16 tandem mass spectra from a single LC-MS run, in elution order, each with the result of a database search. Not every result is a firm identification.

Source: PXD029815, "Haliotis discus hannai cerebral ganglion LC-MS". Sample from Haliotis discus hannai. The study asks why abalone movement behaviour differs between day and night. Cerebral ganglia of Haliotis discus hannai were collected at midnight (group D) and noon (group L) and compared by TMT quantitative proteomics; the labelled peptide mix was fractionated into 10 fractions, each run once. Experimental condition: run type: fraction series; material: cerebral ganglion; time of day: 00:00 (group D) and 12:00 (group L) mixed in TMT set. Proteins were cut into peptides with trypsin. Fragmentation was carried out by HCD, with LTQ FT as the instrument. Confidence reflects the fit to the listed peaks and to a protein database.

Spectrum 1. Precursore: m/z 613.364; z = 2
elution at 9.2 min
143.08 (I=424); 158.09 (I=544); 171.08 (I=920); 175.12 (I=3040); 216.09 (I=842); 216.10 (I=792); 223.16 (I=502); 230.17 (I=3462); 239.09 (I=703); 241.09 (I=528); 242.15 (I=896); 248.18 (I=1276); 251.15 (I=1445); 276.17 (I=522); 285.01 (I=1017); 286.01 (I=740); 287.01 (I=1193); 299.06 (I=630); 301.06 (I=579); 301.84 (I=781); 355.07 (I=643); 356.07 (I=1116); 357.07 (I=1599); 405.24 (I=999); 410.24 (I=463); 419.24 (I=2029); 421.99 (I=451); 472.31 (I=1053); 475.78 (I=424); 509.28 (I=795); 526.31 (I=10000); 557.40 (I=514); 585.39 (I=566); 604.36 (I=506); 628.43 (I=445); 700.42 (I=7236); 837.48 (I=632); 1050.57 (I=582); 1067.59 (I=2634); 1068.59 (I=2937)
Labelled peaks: -
Interpretation: unknown

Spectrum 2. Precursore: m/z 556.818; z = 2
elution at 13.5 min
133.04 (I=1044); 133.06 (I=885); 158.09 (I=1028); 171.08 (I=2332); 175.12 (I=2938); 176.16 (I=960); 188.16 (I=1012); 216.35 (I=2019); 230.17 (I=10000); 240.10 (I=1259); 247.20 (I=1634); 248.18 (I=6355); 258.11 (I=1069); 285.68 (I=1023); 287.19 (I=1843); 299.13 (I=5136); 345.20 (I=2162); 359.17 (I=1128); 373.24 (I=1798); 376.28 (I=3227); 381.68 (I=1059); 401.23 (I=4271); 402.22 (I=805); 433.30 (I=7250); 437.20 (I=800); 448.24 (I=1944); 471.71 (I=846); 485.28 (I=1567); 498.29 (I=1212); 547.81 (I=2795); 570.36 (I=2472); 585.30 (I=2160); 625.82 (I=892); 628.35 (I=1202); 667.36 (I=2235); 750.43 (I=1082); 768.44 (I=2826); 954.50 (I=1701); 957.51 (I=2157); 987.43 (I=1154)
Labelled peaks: y1 +R at 175.12, y5 at 485.28, y8 +GP(ox)L at 768.44, b1 +(tmt)-D at 345.20, b2 +G at 402.22, b4 +P(ox)L at 628.35, y1-NH3 at 158.09, b5-H2O at 667.36, precursor-H2O 2+ at 547.81, cleaved tag at 230.17
Interpretation: (tmt)-DGP(ox)LGPVGR (prob. 60%)

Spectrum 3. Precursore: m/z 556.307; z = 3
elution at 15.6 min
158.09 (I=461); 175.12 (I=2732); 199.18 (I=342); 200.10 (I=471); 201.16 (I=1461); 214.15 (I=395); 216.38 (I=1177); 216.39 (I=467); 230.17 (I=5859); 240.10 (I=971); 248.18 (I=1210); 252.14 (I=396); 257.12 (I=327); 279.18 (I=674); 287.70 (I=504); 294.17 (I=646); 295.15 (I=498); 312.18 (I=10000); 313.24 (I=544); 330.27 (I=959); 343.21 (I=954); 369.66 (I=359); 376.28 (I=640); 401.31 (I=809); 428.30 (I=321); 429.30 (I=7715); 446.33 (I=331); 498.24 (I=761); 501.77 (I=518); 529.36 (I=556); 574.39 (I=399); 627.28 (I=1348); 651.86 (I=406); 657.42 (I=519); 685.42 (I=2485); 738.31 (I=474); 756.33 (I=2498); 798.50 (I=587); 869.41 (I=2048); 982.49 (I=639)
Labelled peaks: y1 +R at 175.12, y2 +H at 312.18, y4 +AD at 498.24, y5 +E at 627.28, y6 +E at 756.33, y7 +I at 869.41, y8 +L at 982.49, b2 +K(tmt)A at 429.30, b3 2+ +Q at 279.18, b4 +Q at 685.42, b4 2+ at 343.21, b5 +L at 798.50, y1-NH3 at 158.09, y2-H2O at 294.17, y2-NH3 at 295.15, y6-H2O at 738.31, y6-H2O 2+ at 369.66, a1 at 330.27, a2 at 401.31, a3 at 529.36, a4 at 657.42, AQ internal at 200.10, QQ internal at 257.12, cleaved tag at 230.17
Interpretation: K(tmt)AQQLIEEADHR (prob. 85%); or (tmt)-KAQQLIEEADHR (prob. 10%)
The site of the modification is ambiguous.

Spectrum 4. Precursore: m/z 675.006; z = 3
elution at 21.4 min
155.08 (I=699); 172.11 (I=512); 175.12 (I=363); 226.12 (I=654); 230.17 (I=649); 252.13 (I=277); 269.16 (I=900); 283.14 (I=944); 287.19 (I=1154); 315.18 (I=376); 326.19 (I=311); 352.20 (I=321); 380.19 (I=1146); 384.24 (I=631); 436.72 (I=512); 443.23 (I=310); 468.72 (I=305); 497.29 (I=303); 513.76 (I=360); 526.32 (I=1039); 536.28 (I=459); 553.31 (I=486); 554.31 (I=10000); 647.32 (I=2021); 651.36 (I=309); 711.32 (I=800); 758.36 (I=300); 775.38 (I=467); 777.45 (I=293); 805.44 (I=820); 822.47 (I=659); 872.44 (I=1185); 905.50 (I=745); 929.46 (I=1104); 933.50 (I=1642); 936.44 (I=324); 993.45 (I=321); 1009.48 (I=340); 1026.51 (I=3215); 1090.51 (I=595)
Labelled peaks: y1 +R at 175.12, y6 at 711.32, y8 +PQ at 936.44, y8 2+ at 468.72, y9 +G at 993.45, y10 +P at 1090.51, b1 +(tmt)-G at 287.19, b2 +P at 384.24, b3 +P(ox) at 497.29, b4 +G at 554.31, b5 +P at 651.36, b7 +PG at 805.44, b8 +Q at 933.50, y3-CH4SO at 315.18, y4-CH4SO at 443.23, y6-CH4SO at 647.32, y7-CH4SO at 775.38, y8-CH4SO at 872.44, y8-CH4SO 2+ at 436.72, y9-CH4SO at 929.46, y10-CH4SO at 1026.51, a4 at 526.32, a7 at 777.45, a8 at 905.50, GP internal at 155.08, QP internal at 226.12, GPP internal at 252.13, PGQ internal at 283.14, PPGQ internal at 380.19, cleaved tag at 230.17
Interpretation: (tmt)-GPP(ox)GPPGQPGPQGFQGM(ox)R (prob. 75%)

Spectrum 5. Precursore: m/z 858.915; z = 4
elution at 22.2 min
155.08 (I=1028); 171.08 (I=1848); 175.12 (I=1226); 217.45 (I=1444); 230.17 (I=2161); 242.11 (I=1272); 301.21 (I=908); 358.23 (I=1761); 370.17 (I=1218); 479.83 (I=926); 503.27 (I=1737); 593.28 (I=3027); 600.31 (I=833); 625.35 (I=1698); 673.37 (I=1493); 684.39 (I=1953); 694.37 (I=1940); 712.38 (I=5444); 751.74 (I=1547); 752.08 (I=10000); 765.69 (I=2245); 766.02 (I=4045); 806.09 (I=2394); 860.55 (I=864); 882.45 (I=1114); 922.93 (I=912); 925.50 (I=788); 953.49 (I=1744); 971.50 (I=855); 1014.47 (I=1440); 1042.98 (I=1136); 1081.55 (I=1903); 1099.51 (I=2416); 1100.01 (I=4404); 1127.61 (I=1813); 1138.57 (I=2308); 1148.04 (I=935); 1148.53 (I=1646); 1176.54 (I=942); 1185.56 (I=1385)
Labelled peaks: y1 +R at 175.12, y6 at 600.31, y12 at 1185.56, y12 2+ at 593.28, y22 2+ at 1014.47, y23 2+ +G at 1042.98, y24 2+ +P(ox) at 1099.51, y25 2+ +P at 1148.04, y25 3+ at 765.69, y26 2+ +G at 1176.54, b1 +(tmt)-A at 301.21, b2 +G at 358.23, b5 +PP(ox)G at 625.35, b6 +S at 712.38, b8 +P(ox)G at 882.45, b9 +A at 953.49, b10 +Q at 1081.55, b11 +G at 1138.57, b6-H2O at 694.37, a6 at 684.39, a9 at 925.50, GP internal at 155.08, P(ox)G internal at 171.08, P(ox)GA internal at 242.11, P(ox)GAQ internal at 370.17, cleaved tag at 230.17, y25 3+ iso1 at 766.02, y24 2+ iso1 at 1100.01, y25 2+ iso1 at 1148.53
Interpretation: (tmt)-AGPP(ox)GSP(ox)GAQGPP(ox)GPSGATGLSGDGGERGETGPP(ox)GR (prob. 35%)

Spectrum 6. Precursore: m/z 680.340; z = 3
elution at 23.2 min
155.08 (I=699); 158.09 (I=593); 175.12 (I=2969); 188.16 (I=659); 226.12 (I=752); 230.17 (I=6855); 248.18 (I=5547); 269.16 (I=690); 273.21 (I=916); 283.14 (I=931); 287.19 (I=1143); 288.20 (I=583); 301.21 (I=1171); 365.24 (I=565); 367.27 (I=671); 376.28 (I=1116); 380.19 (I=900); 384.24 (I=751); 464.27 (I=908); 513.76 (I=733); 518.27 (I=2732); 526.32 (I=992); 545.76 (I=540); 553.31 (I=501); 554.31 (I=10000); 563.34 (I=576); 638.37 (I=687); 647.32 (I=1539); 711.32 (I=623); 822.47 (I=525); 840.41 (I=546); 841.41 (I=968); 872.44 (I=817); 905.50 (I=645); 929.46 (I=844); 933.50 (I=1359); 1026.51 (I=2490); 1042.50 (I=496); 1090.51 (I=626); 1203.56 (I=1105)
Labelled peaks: y1 +R at 175.12, y6 at 711.32, y10 at 1090.51, y10 2+ at 545.76, b1 +(tmt)-G at 287.19, b2 +P at 384.24, b4 +P(ox)G at 554.31, y1-NH3 at 158.09, y6-CH4SO at 647.32, y8-CH4SO at 872.44, y9-CH4SO at 929.46, y10-CH4SO at 1026.51, y10-CH4SO 2+ at 513.76, a4 at 526.32, GQP internal at 283.14, QPGP internal at 380.19, cleaved tag at 230.17
Interpretation: (tmt)-GPP(ox)GPP(ox)GQPGPQGFQGM(ox)R (prob. 20%); or (tmt)-GPP(ox)GPP(ox)GQP(ox)GPQGFQGMR (prob. 10%); or (tmt)-GPP(ox)GPPGQP(ox)GPQGFQGM(ox)R (prob. 5%)
The site of the modification is ambiguous.

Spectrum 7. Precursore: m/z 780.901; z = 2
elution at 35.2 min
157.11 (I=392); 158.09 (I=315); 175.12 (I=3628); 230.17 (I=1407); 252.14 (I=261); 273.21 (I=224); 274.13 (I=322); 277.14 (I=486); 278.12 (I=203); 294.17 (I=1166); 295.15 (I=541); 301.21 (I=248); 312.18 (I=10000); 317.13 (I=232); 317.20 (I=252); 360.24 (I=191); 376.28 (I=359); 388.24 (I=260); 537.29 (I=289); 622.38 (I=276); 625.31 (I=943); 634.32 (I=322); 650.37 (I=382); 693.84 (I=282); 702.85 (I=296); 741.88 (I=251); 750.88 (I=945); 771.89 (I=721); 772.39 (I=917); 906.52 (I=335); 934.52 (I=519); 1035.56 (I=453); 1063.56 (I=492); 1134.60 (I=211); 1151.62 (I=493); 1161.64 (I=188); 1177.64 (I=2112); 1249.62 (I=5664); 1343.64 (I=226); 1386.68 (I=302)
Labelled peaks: y1 +R at 175.12, y2 +H at 312.18, b1 +(tmt)-A at 301.21, b6 at 934.52, b7 +E at 1063.56, b8 +A at 1134.60, b9 +D at 1249.62, b10 +H at 1386.68, b10 2+ at 693.84, y1-H2O at 157.11, y1-NH3 at 158.09, y2-H2O at 294.17, y2-NH3 at 295.15, a1 at 273.21, a6 at 906.52, a7 at 1035.56, precursor-H2O 2+ at 771.89, precursor-NH3 2+ at 772.39, cleaved tag at 230.17
Interpretation: (tmt)-AQQLIEEADHR with a sodium ion in place of a proton (+21.982 Da); the site is not settled (prob. 90%)

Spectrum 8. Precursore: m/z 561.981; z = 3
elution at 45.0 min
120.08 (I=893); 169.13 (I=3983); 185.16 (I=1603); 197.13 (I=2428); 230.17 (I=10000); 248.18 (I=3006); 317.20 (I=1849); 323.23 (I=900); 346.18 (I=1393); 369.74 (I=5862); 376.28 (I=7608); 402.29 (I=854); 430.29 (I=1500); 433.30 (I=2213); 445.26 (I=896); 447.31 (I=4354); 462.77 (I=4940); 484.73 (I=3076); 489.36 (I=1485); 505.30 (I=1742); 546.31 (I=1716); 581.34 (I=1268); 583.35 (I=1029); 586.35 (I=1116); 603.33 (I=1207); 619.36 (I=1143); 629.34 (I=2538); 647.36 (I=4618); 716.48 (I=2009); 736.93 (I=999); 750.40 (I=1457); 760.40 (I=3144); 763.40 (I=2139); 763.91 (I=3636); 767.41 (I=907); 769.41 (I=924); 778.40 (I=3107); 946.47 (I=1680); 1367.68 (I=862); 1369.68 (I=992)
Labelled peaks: y1 +K(tmt) at 376.28, y2 +I at 489.36, y4 +LN at 716.48, y6 2+ +AD(na) at 462.77, b1 +(tmt)-S at 317.20, b2 +I at 430.29, b5 +QSD at 760.40, a2 at 402.29, cleaved tag at 230.17
Interpretation: (tmt)-SIQSDADLNIK(tmt) with a sodium ion in place of a proton (+21.982 Da); the site is not settled (prob. 90%)

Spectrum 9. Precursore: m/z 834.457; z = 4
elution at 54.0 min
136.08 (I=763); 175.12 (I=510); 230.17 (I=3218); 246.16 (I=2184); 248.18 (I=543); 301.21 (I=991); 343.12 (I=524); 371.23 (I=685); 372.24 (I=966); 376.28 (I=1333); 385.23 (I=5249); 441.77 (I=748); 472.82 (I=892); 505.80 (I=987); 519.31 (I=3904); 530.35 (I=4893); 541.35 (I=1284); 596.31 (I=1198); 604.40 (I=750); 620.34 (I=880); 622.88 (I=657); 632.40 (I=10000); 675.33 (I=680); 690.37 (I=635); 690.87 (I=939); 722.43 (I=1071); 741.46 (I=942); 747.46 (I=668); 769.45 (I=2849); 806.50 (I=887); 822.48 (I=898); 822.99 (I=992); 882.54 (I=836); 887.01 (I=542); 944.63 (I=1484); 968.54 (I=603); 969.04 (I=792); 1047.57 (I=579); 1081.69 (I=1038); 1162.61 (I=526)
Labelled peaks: y1 +K(tmt) at 376.28, y3 +PG at 530.35, y5 +GK(tmt) at 944.63, y5 2+ at 472.82, y6 +H at 1081.69, y6 2+ at 541.35, y7 2+ +Y at 622.88, y9 2+ +AQ at 722.43, y11 2+ +SI at 822.48, y12 2+ +E at 887.01, y13 2+ +Y at 968.54, y15 2+ +GT at 1047.57, b1 +(tmt)-A at 301.21, b2 +A at 372.24, b3 +F at 519.31, b4 +L at 632.40, b5 +H at 769.45, b5 2+ at 385.23, b6 +I at 882.54, b6 2+ at 441.77, b7 2+ +Q at 505.80, b9 2+ +ND at 620.34, b11-H2O 2+ at 690.37, a4 at 604.40, a5 at 741.46, immonium Y at 136.08, cleaved tag at 230.17, b11-H2O 2+ iso1 at 690.87, y11 2+ iso1 at 822.99, y13 2+ iso1 at 969.04
Interpretation: (tmt)-AAFLHIQNDGTYESIAQYHGK(tmt)PGK(tmt) isolated at M+2 (prob. 99%)

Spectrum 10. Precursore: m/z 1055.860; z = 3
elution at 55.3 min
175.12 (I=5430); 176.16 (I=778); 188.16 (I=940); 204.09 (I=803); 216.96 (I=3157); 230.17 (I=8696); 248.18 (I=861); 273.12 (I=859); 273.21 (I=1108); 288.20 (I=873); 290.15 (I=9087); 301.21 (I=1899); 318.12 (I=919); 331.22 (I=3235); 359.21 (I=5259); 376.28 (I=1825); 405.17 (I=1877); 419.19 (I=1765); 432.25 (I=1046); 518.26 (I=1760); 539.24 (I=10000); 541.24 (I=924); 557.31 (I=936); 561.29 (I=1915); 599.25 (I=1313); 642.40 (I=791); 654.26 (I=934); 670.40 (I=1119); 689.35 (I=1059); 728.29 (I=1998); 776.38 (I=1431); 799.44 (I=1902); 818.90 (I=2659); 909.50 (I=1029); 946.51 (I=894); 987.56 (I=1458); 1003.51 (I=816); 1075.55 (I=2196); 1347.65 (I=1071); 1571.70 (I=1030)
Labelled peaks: y1 +R at 175.12, y2 +D at 290.15, y3 +D at 405.17, y5 +GH at 599.25, y6 +E at 728.29, y12 2+ at 818.90, b1 +(tmt)-E at 359.21, b3 +PT at 557.31, b4 +I at 670.40, b5 +E at 799.44, b6 +F at 946.51, b7 +E at 1075.55, y2-NH3 at 273.12, a1 at 331.22, a4 at 642.40, cleaved tag at 230.17
Interpretation: (tmt)-EPTIEFEPALGDGLK(tmt)HEDEGHDDR isolated at M+1 (prob. 99%)

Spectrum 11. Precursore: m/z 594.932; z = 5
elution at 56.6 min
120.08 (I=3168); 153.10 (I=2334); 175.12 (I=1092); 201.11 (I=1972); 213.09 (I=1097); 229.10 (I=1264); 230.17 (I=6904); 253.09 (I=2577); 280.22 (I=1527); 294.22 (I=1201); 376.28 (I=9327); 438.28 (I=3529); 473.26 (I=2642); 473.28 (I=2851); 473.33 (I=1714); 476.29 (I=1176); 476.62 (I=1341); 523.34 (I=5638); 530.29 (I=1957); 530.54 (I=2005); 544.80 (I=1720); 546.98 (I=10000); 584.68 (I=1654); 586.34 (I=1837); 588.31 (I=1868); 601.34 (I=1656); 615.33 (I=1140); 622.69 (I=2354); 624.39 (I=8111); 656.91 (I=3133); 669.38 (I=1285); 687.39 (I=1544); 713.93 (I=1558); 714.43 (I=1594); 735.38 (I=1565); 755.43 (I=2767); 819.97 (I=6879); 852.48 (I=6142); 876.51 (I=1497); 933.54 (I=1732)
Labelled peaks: y1 +K(tmt) at 376.28, y2 +F at 523.34, y3 +T at 624.39, y4 +M at 755.43, y5 +P at 852.48, b1 2+ +(tmt)-K(tmt) at 294.22, b7 2+ at 656.91, b7 3+ at 438.28, b8 2+ +N at 713.93, b8 3+ at 476.29, b10 2+ +PD at 819.97, b10 3+ at 546.98, b11 2+ +L at 876.51, b11 3+ at 584.68, b12 2+ +N at 933.54, b12 3+ at 622.69, PM-CO internal at 201.11, PD internal at 213.09, PM internal at 229.10, HD internal at 253.09, immonium F at 120.08, cleaved tag at 230.17, b8 3+ iso1 at 476.62, b8 2+ iso1 at 714.43
Interpretation: (tmt)-K(tmt)PLRPFDNPDLNHDPMTFK(tmt) isolated at M+1 (prob. 99%)

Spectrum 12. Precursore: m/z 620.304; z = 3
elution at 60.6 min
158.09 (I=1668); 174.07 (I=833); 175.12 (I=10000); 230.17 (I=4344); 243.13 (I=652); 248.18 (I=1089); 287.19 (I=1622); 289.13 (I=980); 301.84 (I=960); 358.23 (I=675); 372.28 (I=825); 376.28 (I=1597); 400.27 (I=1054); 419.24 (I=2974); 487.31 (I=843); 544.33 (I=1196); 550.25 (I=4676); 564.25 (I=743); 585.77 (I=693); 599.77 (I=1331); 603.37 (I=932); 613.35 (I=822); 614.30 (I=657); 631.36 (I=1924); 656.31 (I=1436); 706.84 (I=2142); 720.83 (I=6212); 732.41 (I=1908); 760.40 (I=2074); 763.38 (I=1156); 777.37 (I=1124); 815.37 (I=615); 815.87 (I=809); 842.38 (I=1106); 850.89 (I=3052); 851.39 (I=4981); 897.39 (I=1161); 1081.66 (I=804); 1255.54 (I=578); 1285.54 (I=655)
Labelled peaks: -
Interpretation: unknown

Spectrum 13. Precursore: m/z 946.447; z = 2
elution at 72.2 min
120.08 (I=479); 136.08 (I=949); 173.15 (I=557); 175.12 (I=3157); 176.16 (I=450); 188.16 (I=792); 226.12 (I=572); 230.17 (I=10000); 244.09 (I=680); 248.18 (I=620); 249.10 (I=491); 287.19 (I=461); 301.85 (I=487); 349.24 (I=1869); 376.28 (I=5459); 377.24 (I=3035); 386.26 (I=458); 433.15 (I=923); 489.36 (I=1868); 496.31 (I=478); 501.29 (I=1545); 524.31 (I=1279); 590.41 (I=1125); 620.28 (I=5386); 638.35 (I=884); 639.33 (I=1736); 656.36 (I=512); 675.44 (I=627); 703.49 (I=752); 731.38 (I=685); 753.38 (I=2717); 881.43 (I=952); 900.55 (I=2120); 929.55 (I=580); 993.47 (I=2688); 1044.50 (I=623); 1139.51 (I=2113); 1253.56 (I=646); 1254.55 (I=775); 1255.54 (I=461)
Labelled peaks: y1 +R at 175.12, y5 at 620.28, y10 at 1139.51, b1 +(tmt)-F at 377.24, b2 +F at 524.31, b3 +N at 638.35, b4 +N(deam) at 753.38, b6 +GA at 881.43, b7 +Y at 1044.50, y3-NH3 at 433.15, a1 at 349.24, a2 at 496.31, N(deam)GA internal at 244.09, immonium F at 120.08, immonium Y at 136.08, cleaved tag at 230.17
Interpretation: (tmt)-FFNN(deam)GAYIDAVC(cam)DR (prob. 70%); or (tmt)-FFN(deam)NGAYIDAVC(cam)DR (prob. 30%)
The site of the modification is ambiguous.

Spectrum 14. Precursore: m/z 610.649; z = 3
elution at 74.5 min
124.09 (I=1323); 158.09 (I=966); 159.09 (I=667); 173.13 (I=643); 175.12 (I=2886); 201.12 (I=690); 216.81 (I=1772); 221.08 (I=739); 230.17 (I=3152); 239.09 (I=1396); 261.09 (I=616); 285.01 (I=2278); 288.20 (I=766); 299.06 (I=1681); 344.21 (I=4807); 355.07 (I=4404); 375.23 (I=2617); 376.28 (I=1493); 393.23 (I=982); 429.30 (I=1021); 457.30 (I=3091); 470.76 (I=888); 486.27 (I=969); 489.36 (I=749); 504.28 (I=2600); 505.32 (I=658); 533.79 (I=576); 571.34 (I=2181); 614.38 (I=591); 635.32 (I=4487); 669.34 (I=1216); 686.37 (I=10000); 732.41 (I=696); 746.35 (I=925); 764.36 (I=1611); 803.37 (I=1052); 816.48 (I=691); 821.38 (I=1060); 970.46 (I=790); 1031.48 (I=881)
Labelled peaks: y1 +R at 175.12, y2 +L at 288.20, y3 +S at 375.23, y4 +E at 504.28, y5 +M at 635.32, y6 +E at 764.36, y7 +G at 821.38, y9 +N(-nh3)L at 1031.48, b1 +(tmt)-N at 344.21, b2 +L at 457.30, b3 +N at 571.34, b4 +D at 686.37, y1-NH3 at 158.09, y4-H2O at 486.27, y6-H2O at 746.35, y7-H2O at 803.37, b4-NH3 at 669.34, a2 at 429.30, SL-CO internal at 173.13, SL internal at 201.12, EM internal at 261.09, cleaved tag at 230.17
Interpretation: (tmt)-NLNDLN(-nh3)LGEMESLR (prob. 70%)

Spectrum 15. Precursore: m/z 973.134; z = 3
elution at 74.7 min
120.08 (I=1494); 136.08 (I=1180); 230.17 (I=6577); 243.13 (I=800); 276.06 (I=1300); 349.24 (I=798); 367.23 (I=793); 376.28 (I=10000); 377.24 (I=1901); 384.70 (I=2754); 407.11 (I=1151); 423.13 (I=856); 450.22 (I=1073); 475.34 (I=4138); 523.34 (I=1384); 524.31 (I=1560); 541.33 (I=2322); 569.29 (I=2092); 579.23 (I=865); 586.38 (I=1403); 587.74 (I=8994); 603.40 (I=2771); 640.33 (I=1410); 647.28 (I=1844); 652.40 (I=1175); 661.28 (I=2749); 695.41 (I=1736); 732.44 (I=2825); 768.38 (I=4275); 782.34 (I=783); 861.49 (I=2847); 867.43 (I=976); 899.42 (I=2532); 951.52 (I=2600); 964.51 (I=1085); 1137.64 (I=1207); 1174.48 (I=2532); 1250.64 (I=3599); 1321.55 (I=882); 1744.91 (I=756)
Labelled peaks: y1 +K(tmt) at 376.28, y2 +V at 475.34, y3 +Q at 603.40, y4 +E at 732.44, y5 +E at 861.49, y7 +YL at 1137.64, b1 +(tmt)-H at 367.23, b3 +SD at 569.29, b4 +A at 640.33, b5 +Q at 768.38, b5 2+ at 384.70, b6 +M at 899.42, b6 2+ at 450.22, b8 +C(cam)D at 1174.48, b8 2+ at 587.74, b9 +F at 1321.55, b9 2+ at 661.28, b11 2+ +LE at 782.34, y3-NH3 at 586.38, b8-NH3 2+ at 579.23, LE internal at 243.13, C(cam)D internal at 276.06, MC(cam)D internal at 407.11, C(cam)DF internal at 423.13, immonium F at 120.08, immonium Y at 136.08, cleaved tag at 230.17
Interpretation: (tmt)-HSDAQMC(cam)DFLESEYLEEQVK(tmt) isolated at M+1 (prob. 99%)

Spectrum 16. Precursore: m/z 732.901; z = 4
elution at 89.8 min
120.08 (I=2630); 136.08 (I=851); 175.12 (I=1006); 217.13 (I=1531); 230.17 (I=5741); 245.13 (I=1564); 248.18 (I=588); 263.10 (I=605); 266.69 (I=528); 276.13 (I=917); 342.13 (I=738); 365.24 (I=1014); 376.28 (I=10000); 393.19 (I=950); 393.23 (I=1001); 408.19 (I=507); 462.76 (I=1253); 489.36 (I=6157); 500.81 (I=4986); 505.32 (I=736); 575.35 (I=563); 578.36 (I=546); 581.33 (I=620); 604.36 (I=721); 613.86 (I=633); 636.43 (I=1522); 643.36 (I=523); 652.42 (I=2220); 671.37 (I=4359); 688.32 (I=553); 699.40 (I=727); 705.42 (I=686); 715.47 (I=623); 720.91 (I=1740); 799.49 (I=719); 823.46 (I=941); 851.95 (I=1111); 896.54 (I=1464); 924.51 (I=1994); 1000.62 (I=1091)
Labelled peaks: y1 +K(tmt) at 376.28, y2 +I at 489.36, y3 +Y at 652.42, y4 +F at 799.49, y5 +P at 896.54, b5 at 1000.62, b5 2+ at 500.81, b7 2+ +PE at 613.86, b8 2+ +D at 671.37, b9 2+ +V at 720.91, b11 2+ +FD at 851.95, PF-CO internal at 217.13, PF internal at 245.13, FD internal at 263.10, DPE internal at 342.13, PFY internal at 408.19, immonium F at 120.08, immonium Y at 136.08, cleaved tag at 230.17
Interpretation: (tmt)-K(tmt)ANIDPEDVFDAEEPFYIK(tmt) isolated at M+1 (prob. 99%)